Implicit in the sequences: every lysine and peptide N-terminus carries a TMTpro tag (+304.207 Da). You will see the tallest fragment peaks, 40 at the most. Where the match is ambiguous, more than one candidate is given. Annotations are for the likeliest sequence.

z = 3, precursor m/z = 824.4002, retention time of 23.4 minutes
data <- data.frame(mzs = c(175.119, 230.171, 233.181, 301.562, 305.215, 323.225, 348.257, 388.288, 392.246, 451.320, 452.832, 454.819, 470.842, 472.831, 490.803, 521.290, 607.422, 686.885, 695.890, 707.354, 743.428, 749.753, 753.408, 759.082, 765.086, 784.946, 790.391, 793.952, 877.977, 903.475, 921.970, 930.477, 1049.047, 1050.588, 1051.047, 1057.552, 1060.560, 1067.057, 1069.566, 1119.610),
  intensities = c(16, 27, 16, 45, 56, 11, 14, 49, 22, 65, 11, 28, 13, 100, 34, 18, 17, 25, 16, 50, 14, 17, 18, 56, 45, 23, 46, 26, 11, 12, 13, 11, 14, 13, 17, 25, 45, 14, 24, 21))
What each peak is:
305.215 → intact tag
392.246 → b1
451.320 → y1
521.290 → b2
607.422 → y2
686.885 → y9-H3PO4²⁺
707.354 → b4
743.428 → y10-H3PO4²⁺
790.391 → b5-H3PO4
903.475 → b6-H3PO4
1050.588 → y6
1119.610 → y7-H3PO4
Proposed peptide: SEADT[Phospho]LPRS[Phospho]GEQERK
Reliability: confident, 99%
Backbone bonds with an ion: 6 of 14 | Source protein: Hepatic and glial cell adhesion molecule (Hepacam, Q640R3) | Organism: Mus musculus | Order taken from the database: A3-D4, T5-S9, G10-E13

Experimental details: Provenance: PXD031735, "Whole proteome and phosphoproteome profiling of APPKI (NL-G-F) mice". Organism: Mus musculus. Brain proteome and phosphoproteome of APP knock-in (NL-G-F) mice were profiled with TMT labelling and compared with wild type controls to understand molecular changes in amyloid pathology. Sample conditions: material: brain. Cleaved with trypsin. Fragmentation: HCD; instrument: Q Exactive HF.